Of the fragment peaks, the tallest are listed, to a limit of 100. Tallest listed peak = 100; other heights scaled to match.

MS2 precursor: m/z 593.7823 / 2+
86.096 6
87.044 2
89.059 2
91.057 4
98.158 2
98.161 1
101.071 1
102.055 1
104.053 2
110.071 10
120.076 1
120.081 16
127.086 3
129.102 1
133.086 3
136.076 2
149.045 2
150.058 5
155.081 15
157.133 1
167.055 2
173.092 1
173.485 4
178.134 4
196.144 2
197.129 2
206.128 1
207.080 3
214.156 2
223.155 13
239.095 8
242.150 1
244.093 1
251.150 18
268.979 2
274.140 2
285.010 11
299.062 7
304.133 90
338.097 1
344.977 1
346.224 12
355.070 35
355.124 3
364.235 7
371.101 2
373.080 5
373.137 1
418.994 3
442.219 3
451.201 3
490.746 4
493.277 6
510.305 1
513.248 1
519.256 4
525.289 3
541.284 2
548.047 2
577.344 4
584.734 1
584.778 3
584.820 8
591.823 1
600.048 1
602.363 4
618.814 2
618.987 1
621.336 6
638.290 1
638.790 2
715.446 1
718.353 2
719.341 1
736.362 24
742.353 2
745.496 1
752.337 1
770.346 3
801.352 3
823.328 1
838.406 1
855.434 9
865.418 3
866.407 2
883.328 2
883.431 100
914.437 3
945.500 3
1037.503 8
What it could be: {"HLIEQDFPGM": "99%"}
Chemical formula: C53H79N13O16S | Calculated mass: 1185.5488 Da | Error: +1.0 ppm | Share of listed intensity explained: 69% | Source protein: EH domain-containing protein 1 (EHD1, Q9H4M9) | Residues: 77-86 | Taxon: Homo sapiens | Precursor neutral mass: 1185.550 Da | Stretches of unproven order: H1-L2
Assigned peaks: {"Imm-L/I": 86.096, "Imm-Q": 101.071, "Imm-E": 102.055, "Imm-M": 104.053, "Imm-H": 110.071, "Imm-F": 120.081, "internal-PG-CO": 127.086, "y1": 150.058, "internal-PG": 155.081, "y2": 207.080, "a2": 223.155, "internal-QD": 244.093, "b2": 251.150, "y3": 304.133, "b3-H2O": 346.224, "internal-EQD-H2O": 355.124, "b3": 364.235, "internal-EQD": 373.137, "b7++": 442.219, "y4": 451.201, "b8++": 490.746, "b4": 493.277, "b9++": 519.256, "prec-H2O++": 584.778, "b5": 621.336, "b6-H2O": 718.353, "b6-NH3": 719.341, "b6": 736.362, "y7": 823.328, "a7": 855.434, "b7-H2O": 865.418, "b7-NH3": 866.407, "b7": 883.431, "b9": 1037.503}

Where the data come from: The biological source of the sample is Homo sapiens. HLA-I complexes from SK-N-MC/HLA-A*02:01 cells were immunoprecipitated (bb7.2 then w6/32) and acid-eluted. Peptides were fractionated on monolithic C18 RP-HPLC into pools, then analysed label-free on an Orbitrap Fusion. Sample details: run type: fraction series; strain: SK-N-MC expressing HLA-A*02:01; material: cells; health: Ewing sarcoma; treatment: interferon gamma; dose: 100 IU/mL; time: 24 h; extract: HLA class I peptides (bb7.2 immunoprecipitation); fraction: 2. Prep note: protease digestion skipped. The fragmentation method was HCD, and the measurements were made on Orbitrap Fusion.